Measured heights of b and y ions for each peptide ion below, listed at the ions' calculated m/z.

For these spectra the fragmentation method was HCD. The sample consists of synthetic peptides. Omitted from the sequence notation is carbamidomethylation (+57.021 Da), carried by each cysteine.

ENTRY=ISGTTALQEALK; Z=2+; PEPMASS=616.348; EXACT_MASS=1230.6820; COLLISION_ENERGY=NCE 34
Peak m/z | Height | label
147.113 | 35 | y(1)
201.123 | 57 | b(2)
258.145 | 11 | b(3)
260.197 | 11 | y(2)
331.234 | 14 | y(3)
359.193 | 4 | b(4)
460.277 | 15 | y(4)
531.277 | 4 | b(6)
588.335 | 24 | y(5)
701.419 | 43 | y(6)
772.456 | 47 | y(7)
873.504 | 48 | y(8)
974.552 | 10 | y(9)
1031.573 | 60 | y(10)
1118.605 | 100 | y(11)

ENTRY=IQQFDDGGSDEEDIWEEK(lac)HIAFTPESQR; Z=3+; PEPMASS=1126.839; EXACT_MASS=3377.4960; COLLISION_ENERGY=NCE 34
Peak m/z | Height | label
175.119 | 100 | y(1)
242.150 | 67 | b(2)
303.178 | 22 | y(2)
616.305 | 38 | y(5)
632.304 | 25 | b(5)
717.353 | 45 | y(6)
864.421 | 28 | y(7)
915.444 | 85 | y(14)^2
935.458 | 44 | y(8)
1048.542 | 33 | y(9)
1185.601 | 32 | y(10)

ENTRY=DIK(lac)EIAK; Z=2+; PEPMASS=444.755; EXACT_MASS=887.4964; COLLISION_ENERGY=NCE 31
Peak m/z | Height | label
147.113 | 48 | y(1)
218.150 | 19 | y(2)
229.118 | 23 | b(2)
330.700 | 6 | y(5)^2
331.234 | 14 | y(3)
387.242 | 6 | y(6)^2
429.234 | 15 | b(3)
460.277 | 23 | y(4)
558.277 | 5 | b(4)
660.393 | 100 | y(5)
671.361 | 4 | b(5)

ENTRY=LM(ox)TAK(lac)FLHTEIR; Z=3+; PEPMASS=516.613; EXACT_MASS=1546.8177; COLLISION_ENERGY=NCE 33
Peak m/z | Height | label
175.119 | 40 | y(1)
261.127 | 22 | b(2)
288.203 | 60 | y(2)
328.180 | 19 | y(5)^2
362.174 | 5 | b(3)
384.722 | 8 | y(6)^2
417.246 | 15 | y(3)
458.256 | 16 | y(7)^2
518.293 | 61 | y(4)
558.314 | 53 | y(8)^2
593.833 | 40 | y(9)^2
644.356 | 52 | y(10)^2
655.352 | 100 | y(5)
717.874 | 10 | y(11)^2
768.436 | 73 | y(6)
780.396 | 2 | b(6)
915.505 | 100 | y(7)
1115.621 | 35 | y(8)
1186.658 | 14 | y(9)
1287.706 | 2 | y(10)

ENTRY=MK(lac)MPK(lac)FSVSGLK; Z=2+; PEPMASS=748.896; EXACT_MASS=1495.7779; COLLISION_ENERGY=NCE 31
Peak m/z | Height | label
147.113 | 39 | y(1)
260.197 | 1 | y(2)
317.218 | 1 | y(3)
332.164 | 100 | b(2)
369.213 | 6 | y(7)^2
404.250 | 9 | y(4)
454.224 | 2 | b(6)^2
463.204 | 27 | b(3)
503.319 | 3 | y(5)
517.798 | 35 | y(9)^2
583.318 | 12 | y(10)^2
590.351 | 15 | y(6)
737.419 | 12 | y(7)
937.535 | 6 | y(8)
994.474 | 1 | b(7)
1034.588 | 97 | y(9)
1093.542 | 1 | b(8)
1165.629 | 47 | y(10)
1350.680 | 1 | b(11)
1365.745 | 1 | y(11)

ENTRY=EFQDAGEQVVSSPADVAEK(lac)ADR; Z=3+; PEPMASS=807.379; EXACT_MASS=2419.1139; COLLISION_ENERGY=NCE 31
Peak m/z | Height | label
175.119 | 100 | y(1)
181.095 | 3 | y(3)^2
277.118 | 25 | b(2)
290.146 | 16 | y(2)
361.183 | 32 | y(3)
381.193 | 2 | y(6)^2
405.177 | 8 | b(3)
430.727 | 7 | y(7)^2
520.204 | 10 | b(4)
561.299 | 20 | y(4)
572.286 | 31 | y(10)^2
591.241 | 20 | b(5)
615.802 | 5 | y(11)^2
648.262 | 15 | b(6)
690.342 | 59 | y(5)
758.386 | 2 | y(14)^2
761.379 | 83 | y(6)
777.305 | 12 | b(7)
905.364 | 43 | b(8)
915.447 | 2 | y(17)^2
950.966 | 5 | y(18)^2
975.474 | 94 | y(8)
1004.432 | 19 | b(9)
1008.479 | 3 | y(19)^2
1046.511 | 16 | y(9)
1143.564 | 67 | y(10)
1230.596 | 54 | y(11)
1317.628 | 46 | y(12)
1416.697 | 16 | y(13)
1643.823 | 1 | y(15)

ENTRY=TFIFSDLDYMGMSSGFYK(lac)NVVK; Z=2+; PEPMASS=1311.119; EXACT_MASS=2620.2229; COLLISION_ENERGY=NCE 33
Peak m/z | Height | label
147.113 | 22 | y(1)
249.123 | 100 | b(2)
362.207 | 29 | b(3)
459.293 | 24 | y(4)
659.409 | 20 | y(5)
1026.562 | 22 | y(8)
1113.594 | 18 | y(9)
1200.626 | 25 | y(10)
1388.688 | 44 | y(12)
1519.728 | 35 | y(13)

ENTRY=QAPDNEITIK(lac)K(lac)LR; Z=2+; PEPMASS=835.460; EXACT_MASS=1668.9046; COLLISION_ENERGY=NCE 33
Peak m/z | Height | label
175.119 | 21 | y(1)
200.103 | 9 | b(2)
288.203 | 10 | y(2)
297.156 | 5 | b(3)
412.183 | 2 | b(4)
488.319 | 16 | y(3)
688.435 | 33 | y(4)
735.912 | 17 | y(11)^2
771.430 | 4 | y(12)^2
801.519 | 24 | y(5)
902.567 | 100 | y(6)
1015.651 | 50 | y(7)
1144.694 | 20 | y(8)
1258.737 | 21 | y(9)
1373.763 | 17 | y(10)
1470.816 | 67 | y(11)

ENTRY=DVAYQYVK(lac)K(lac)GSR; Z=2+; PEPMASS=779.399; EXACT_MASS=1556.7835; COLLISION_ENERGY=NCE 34
Peak m/z | Height | label
175.119 | 9 | y(1)
215.103 | 63 | b(2)
262.151 | 5 | y(2)
286.140 | 54 | b(3)
319.172 | 25 | y(3)
409.740 | 1 | y(6)^2
449.203 | 6 | b(4)
491.272 | 1 | y(7)^2
519.289 | 28 | y(4)
577.262 | 3 | b(5)
719.405 | 48 | y(5)
740.325 | 3 | b(6)
818.473 | 50 | y(6)
839.393 | 1 | b(7)
981.536 | 100 | y(7)
1109.595 | 68 | y(8)
1272.658 | 31 | y(9)
1343.695 | 20 | y(10)

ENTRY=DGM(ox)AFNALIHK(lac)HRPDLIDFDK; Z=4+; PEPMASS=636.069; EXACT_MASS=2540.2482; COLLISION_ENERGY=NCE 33
Peak m/z | Height | label
147.113 | 64 | y(1)
173.056 | 25 | b(2)
262.140 | 20 | y(2)
320.091 | 49 | b(3)
391.128 | 7 | b(4)
409.208 | 45 | y(3)
481.745 | 8 | y(8)^2
531.611 | 15 | y(12)^3
628.325 | 26 | y(10)^2
630.679 | 29 | y(15)^3
668.694 | 46 | y(16)^3
717.716 | 54 | y(17)^3
728.383 | 46 | y(11)^2
741.395 | 52 | y(18)^3
750.403 | 18 | y(6)
796.913 | 100 | y(12)^2
853.455 | 63 | y(13)^2
909.997 | 36 | y(14)^2
945.515 | 37 | y(15)^2
962.483 | 17 | y(8)
1002.537 | 47 | y(16)^2
1255.643 | 9 | y(10)

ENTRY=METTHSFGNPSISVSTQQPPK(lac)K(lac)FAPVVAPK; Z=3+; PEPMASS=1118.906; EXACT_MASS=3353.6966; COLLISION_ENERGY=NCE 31
Peak m/z | Height | label
147.113 | 5 | y(1)
158.105 | 1 | y(3)^2
244.166 | 33 | y(2)
261.090 | 2 | b(2)
315.203 | 21 | y(3)
341.218 | 1 | y(7)^2
414.271 | 6 | y(4)
446.187 | 2 | b(8)^2
551.735 | 1 | b(10)^2
595.251 | 4 | b(11)^2
600.245 | 2 | b(5)
610.392 | 16 | y(6)
651.793 | 2 | b(12)^2
663.395 | 6 | y(11)^2
681.429 | 7 | y(7)
695.309 | 1 | b(13)^2
711.921 | 100 | y(12)^2
744.843 | 1 | b(14)^2
775.951 | 1 | y(13)^2
828.498 | 9 | y(8)
834.345 | 3 | b(7)
838.883 | 1 | b(16)^2
891.367 | 4 | b(8)
902.912 | 1 | b(17)^2
934.020 | 1 | y(16)^2
966.941 | 8 | b(18)^2
1005.409 | 23 | b(9)
1028.614 | 6 | y(9)
1083.612 | 1 | y(19)^2
1189.494 | 3 | b(11)
1228.730 | 1 | y(10)
1264.110 | 1 | b(22)^2
1302.578 | 10 | b(12)
1325.783 | 11 | y(11)
1337.645 | 1 | b(23)^2
1373.163 | 1 | b(24)^2
1389.610 | 1 | b(13)
1421.689 | 1 | b(25)^2
1422.836 | 53 | y(12)
1488.679 | 4 | b(14)
1550.894 | 1 | y(13)
1575.711 | 3 | b(15)
1678.953 | 1 | y(14)
1804.817 | 1 | b(17)
1867.032 | 1 | y(16)
1932.876 | 5 | b(18)

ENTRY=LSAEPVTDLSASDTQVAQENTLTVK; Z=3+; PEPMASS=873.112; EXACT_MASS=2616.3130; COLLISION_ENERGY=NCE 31
Peak m/z | Height | label
147.113 | 61 | y(1)
201.123 | 73 | b(2)
246.181 | 22 | y(2)
272.160 | 27 | b(3)
347.229 | 63 | y(3)
401.203 | 65 | b(4)
460.313 | 15 | y(4)
466.756 | 9 | y(8)^2
498.256 | 21 | b(5)
502.275 | 5 | y(9)^2
551.809 | 1 | y(10)^2
561.361 | 13 | y(5)
597.324 | 28 | b(6)
615.838 | 1 | y(11)^2
675.404 | 28 | y(6)
698.372 | 15 | b(7)
767.391 | 2 | y(14)^2
804.446 | 44 | y(7)
813.399 | 18 | b(8)
846.426 | 4 | y(16)^2
926.483 | 13 | b(9)
932.505 | 56 | y(8)
1003.542 | 100 | y(9)
1013.515 | 23 | b(10)
1084.552 | 28 | b(11)
1102.610 | 40 | y(10)
1171.584 | 5 | b(12)
1173.587 | 2 | y(22)^2
1230.669 | 13 | y(11)
1286.611 | 5 | b(13)
1331.717 | 5 | y(12)
1515.717 | 2 | b(15)
1533.776 | 4 | y(14)
1604.813 | 3 | y(15)
1614.786 | 2 | b(16)

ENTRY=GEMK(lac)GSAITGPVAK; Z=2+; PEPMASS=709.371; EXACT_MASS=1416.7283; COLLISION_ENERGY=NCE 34
Peak m/z | Height | label
147.113 | 6 | y(1)
187.071 | 12 | b(2)
218.150 | 12 | y(2)
317.218 | 2 | y(3)
318.112 | 5 | b(3)
414.271 | 16 | y(4)
471.293 | 26 | y(5)
518.228 | 3 | b(4)
550.819 | 5 | y(11)^2
572.340 | 35 | y(6)
575.249 | 1 | b(5)
616.339 | 2 | y(12)^2
685.424 | 16 | y(7)
733.319 | 1 | b(7)
756.461 | 16 | y(8)
843.493 | 17 | y(9)
900.515 | 100 | y(10)
1100.631 | 19 | y(11)
1231.672 | 4 | y(12)